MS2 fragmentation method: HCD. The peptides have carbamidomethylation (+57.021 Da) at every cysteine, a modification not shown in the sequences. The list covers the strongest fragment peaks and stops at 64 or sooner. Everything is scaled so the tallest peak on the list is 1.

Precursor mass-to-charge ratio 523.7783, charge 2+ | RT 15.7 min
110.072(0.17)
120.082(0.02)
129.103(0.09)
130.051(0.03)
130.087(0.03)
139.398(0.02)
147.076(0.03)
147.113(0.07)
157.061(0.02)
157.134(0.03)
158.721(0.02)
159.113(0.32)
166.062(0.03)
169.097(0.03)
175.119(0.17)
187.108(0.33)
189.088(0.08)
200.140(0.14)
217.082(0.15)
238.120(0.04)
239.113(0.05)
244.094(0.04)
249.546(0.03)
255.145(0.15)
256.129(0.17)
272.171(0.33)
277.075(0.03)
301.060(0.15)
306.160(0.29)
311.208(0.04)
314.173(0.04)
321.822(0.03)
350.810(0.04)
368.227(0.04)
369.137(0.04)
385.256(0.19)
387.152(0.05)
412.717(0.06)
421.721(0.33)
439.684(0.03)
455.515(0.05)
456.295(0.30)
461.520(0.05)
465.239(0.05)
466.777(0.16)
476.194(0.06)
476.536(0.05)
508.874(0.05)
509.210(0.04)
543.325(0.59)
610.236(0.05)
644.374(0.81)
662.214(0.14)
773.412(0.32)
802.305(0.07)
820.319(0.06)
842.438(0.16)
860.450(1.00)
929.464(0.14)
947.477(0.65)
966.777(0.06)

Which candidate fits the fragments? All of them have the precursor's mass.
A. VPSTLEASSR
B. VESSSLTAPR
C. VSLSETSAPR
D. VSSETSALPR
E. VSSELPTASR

(D)

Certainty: 0.99
Ion assignments: [(860.450, "y8"), (644.374, "y6"), (947.477, "y9"), (543.325, "y5"), (187.108, "b2"), (421.721, "y8-18(2+)"), (272.171, "y2"), (773.412, "y7"), (159.113, "a2"), (456.295, "y4"), (385.256, "y3"), (256.129, "b3-18"), (175.119, "y1"), (842.438, "y8-18"), (217.082, "internal SE"), (255.145, "y2-17"), (929.464, "y9-18"), (189.088, "internal TS"), (465.239, "y9-18(2+)"), (368.227, "y3-17"), (314.173, "y6-17(2+)"), (169.097, "b2-18")]